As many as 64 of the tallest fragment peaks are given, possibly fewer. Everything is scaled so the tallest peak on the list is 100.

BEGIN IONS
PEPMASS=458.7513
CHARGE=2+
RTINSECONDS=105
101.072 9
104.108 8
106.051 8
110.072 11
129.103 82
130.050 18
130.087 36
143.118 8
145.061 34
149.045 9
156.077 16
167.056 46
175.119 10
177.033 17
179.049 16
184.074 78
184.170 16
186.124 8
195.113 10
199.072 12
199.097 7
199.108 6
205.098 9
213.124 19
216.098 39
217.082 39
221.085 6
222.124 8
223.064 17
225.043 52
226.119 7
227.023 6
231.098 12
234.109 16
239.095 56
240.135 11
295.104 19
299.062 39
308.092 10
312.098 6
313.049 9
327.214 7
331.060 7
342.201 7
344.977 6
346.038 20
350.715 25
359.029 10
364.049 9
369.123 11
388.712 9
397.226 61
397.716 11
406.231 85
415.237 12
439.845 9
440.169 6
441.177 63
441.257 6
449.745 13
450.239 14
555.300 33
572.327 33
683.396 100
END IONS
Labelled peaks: [(106.05, "y1"), (234.11, "y2"), (327.21, "b3"), (441.26, "b5"), (555.30, "b7"), (683.40, "b8"), (342.20, "b8(2+)"), (406.23, "b9(2+)"), (216.10, "y2-H2O"), (217.08, "y2-NH3"), (397.23, "b9-H2O(2+)"), (397.72, "b9-NH3(2+)"), (143.12, "a2"), (449.75, "p-H2O(2+)"), (450.24, "p-NH3(2+)"), (101.07, "imm. Q")]
Match: GLRGGGGKQS (99%)
Error: -0.6 ppm
From protein: Kinesin-1 heavy chain (Kif5b, Q61768)
Observed mass: 915.488 Da

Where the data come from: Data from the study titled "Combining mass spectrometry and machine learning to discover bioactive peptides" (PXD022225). Material from Mus musculus was analysed. No protease was used to prepare these peptides. Which fragmentation method? HCD.